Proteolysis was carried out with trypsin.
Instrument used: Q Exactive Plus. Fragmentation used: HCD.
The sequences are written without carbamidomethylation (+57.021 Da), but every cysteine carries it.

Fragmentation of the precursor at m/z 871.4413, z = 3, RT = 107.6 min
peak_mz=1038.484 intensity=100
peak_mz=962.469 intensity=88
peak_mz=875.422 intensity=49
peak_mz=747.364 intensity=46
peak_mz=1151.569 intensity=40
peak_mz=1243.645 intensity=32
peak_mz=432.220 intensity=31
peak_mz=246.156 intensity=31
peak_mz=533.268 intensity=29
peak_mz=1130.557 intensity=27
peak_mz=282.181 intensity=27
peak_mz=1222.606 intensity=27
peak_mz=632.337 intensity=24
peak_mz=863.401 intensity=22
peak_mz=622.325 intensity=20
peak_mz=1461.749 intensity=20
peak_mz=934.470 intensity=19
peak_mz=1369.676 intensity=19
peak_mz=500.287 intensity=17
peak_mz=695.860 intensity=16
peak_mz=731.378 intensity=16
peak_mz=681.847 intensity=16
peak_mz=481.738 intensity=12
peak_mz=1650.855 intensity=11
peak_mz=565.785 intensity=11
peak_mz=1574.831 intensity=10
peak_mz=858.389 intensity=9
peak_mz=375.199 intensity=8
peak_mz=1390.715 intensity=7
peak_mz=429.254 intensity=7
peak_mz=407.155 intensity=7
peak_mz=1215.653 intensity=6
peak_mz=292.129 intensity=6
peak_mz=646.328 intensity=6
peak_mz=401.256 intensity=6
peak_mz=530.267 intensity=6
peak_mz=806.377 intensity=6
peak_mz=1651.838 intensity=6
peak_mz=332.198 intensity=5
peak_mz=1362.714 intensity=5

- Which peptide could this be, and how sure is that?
    RTYEQGAGVPALFAIYQDVTGEAR | high, 99%

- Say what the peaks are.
  y2 at 246.156, y3 at 375.199, y4 at 432.220, y5 at 533.268, y6 at 632.337, y7 at 747.364, y8 at 875.422, y9 at 1038.484, y10 at 1151.569, y11 at 1222.606, y12 at 1369.676, y15 at 1650.855, b7 at 806.377, b8 at 863.401, b9 at 962.469, b9^2 at 481.738, b10^2 at 530.267, b11 at 1130.557, b11^2 at 565.785, b12 at 1243.645, b12^2 at 622.325, b13 at 1390.715, b13^2 at 695.860, b14 at 1461.749, b14^2 at 731.378, b15 at 1574.831, y8-NH3 at 858.389, a9 at 934.470, a12 at 1215.653, a13 at 1362.714, int PAL at 282.181, int YQ at 292.129, int ALF at 332.198, int YQD at 407.155, int PALFA at 500.287